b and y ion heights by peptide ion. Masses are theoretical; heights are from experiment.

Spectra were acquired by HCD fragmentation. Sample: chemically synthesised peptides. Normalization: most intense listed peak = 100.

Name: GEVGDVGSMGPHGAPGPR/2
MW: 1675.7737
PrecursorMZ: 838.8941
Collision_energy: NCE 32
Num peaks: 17
175.119 24 y(1)
187.071 25 b(2)
286.140 25 b(3)
426.246 78 y(4)
458.188 22 b(5)
554.305 33 y(6)
560.769 42 y(12)++
610.304 34 y(13)++
696.328 25 y(15)++
745.862 41 y(16)++
788.416 54 y(8)
845.438 72 y(9)
976.478 40 y(10)
1063.510 28 y(11)
1120.532 100 y(12)
1219.600 25 y(13)
1391.648 36 y(15)

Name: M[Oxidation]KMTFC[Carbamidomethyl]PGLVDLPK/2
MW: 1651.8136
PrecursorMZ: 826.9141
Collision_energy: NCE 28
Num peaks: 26
147.113 9 y(1)
244.166 100 y(2)
276.138 64 b(2)
357.250 32 y(3)
407.178 54 b(3)
472.277 20 y(4)
508.226 21 b(4)
541.745 4 b(9)++
571.345 16 y(5)
591.279 4 b(10)++
648.793 9 b(11)++
655.294 18 b(5)
741.451 8 y(7)
753.396 11 y(13)++
815.325 33 b(6)
838.503 86 y(8)
969.399 4 b(8)
998.534 56 y(9)
1082.483 9 b(9)
1145.602 50 y(10)
1181.552 5 b(10)
1246.650 79 y(11)
1296.578 17 b(11)
1377.691 64 y(12)
1409.663 25 b(12)
1505.786 4 y(13)

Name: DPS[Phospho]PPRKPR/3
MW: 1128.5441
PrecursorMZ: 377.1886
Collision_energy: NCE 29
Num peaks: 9
175.119 4 y(1)
213.087 8 b(2)
272.172 6 y(2)
278.688 2 y(4)++
327.214 12 y(5)++
375.740 100 y(6)++
400.267 2 y(3)
459.239 4 y(7)++
653.421 2 y(5)

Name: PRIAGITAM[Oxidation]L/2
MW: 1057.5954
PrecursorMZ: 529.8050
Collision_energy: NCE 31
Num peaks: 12
132.102 18 y(1)
279.137 43 y(2)
350.174 6 y(3)
355.221 13 b(7)++
390.740 21 b(8)++
438.282 8 b(4)
464.258 11 b(9)++
495.304 6 b(5)
608.388 36 b(6)
709.436 29 b(7)
780.473 100 b(8)
927.508 19 b(9)

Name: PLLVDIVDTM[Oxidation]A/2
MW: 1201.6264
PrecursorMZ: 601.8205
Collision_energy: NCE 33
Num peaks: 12
211.144 89 b(2)
237.090 81 y(2)
324.228 79 b(3)
338.138 36 y(3)
423.297 38 b(4)
453.165 12 y(4)
538.324 100 b(5)
552.233 9 y(5)
651.408 96 b(6)
750.476 26 b(7)
865.503 37 b(8)
966.551 8 b(9)